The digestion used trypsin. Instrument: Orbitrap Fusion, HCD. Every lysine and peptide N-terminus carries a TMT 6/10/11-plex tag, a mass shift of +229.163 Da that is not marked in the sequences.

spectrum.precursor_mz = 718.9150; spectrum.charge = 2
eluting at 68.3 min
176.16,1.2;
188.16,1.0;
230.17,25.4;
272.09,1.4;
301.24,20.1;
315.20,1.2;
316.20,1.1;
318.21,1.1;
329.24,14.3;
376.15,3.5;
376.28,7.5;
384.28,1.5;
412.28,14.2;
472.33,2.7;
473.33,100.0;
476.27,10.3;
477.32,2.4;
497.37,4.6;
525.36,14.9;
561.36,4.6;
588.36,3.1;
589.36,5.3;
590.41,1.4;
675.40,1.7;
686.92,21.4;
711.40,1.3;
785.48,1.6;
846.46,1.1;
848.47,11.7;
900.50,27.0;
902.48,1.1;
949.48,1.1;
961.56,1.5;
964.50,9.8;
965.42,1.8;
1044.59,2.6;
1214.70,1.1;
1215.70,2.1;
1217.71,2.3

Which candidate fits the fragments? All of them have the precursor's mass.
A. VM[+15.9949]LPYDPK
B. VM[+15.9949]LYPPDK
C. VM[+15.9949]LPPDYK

A fits best. For the b and y ions, the match counts are 9 for A, 7 for B and 6 for C.

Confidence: 0.99
Peak assignments:
  230.17 tag ion
  301.24 a1
  329.24 b1
  376.15 internal PYD
  376.28 y1
  412.28 b2-64
  473.33 y2
  476.27 b2
  525.36 b3-64
  561.36 a3
  588.36 y3
  589.36 b3
  686.92 precursor-64(2+)
  785.48 b5-64
  848.47 y5
  900.50 b6-64
  961.56 y6
  964.50 b6
  1044.59 y7-64